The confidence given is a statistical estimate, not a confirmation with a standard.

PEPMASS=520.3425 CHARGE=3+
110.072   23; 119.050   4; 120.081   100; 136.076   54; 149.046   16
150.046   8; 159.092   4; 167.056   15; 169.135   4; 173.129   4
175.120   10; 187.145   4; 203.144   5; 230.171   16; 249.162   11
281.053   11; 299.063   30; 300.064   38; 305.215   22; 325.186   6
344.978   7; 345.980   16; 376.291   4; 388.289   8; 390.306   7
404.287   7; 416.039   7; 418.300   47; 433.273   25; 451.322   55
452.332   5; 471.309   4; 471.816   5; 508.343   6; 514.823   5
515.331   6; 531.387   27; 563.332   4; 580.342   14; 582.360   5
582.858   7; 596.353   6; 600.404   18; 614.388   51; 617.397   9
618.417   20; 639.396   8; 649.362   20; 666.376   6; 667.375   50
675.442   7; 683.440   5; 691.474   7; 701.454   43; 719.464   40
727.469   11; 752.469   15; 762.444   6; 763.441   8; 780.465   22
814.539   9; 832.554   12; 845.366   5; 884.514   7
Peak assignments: immonium Y = 136.076, cleaved tag = 305.215, a(1) = 390.306, b(1) = 418.300, y(1) = 451.322, y(5)^2 = 471.309, y(6)^2 = 514.823, b(2) = 531.387, b(3)-H2O = 600.404, y(2) = 614.388, b(3) = 618.417, a(4) = 691.474, b(4)-H2O = 701.454, b(4) = 719.464, y(3) = 727.469, b(5)-H2O = 814.539, b(5) = 832.554
Candidate peptides:
- (+304.21)-LISTLIYK(+304.21) [very strong, 99%]
Modifications: a TMTpro tag on the N-terminus and a TMTpro tag on K8
Calculated monoisotopic mass: 1557.9991 Da
Bond coverage: 7 of 7
Source protein: Exportin-1 (Xpo1, Q6P5F9)
Species: Mus musculus
Precursor neutral mass: 1558.006 Da
Residues the ladder does not order: none

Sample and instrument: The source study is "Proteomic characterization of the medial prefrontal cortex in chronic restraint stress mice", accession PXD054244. Species of origin: Mus musculus. Sample details: material: medial prefrontal cortex. The protease here was trypsin. Data were collected on Orbitrap Fusion Lumos.